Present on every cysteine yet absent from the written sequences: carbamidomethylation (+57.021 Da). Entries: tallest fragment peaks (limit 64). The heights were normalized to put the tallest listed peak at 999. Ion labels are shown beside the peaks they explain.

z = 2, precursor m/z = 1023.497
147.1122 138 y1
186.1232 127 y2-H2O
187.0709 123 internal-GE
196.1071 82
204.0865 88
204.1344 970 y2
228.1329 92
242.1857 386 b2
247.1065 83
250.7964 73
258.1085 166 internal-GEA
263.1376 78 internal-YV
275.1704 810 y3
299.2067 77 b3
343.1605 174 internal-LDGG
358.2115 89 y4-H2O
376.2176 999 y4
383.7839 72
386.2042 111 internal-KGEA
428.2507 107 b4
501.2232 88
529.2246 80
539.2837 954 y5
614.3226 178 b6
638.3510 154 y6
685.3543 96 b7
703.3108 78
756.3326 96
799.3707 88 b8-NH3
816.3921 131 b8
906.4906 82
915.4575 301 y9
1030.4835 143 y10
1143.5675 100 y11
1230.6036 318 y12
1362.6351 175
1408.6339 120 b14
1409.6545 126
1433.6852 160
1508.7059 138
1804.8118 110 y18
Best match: LKGEADAMSLDGGYVYTAGK
P(correct): 99%
Molecular formula: C89H140N22O31S | Calculated monoisotopic mass: 2044.9776 Da | Bonds covered: 15 of 19 | Protein match: Lactotransferrin (LTF, P02788) | Protein's organism: Homo sapiens | Stretches of unproven order: L1-K2, A5-D6, G12-Y14

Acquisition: This sample is of Homo sapiens origin. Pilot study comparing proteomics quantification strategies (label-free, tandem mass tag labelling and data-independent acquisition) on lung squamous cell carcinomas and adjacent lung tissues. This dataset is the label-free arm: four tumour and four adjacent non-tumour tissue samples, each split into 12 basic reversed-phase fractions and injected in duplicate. The sample: material: lung tissue; clinical group: lung squamous cell carcinoma tumor; method: label-free LC-MS/MS, Q Exactive, basic reversed-phase fractionation; fraction: bRPLC fraction 02. The peptide ions were fragmented by HCD.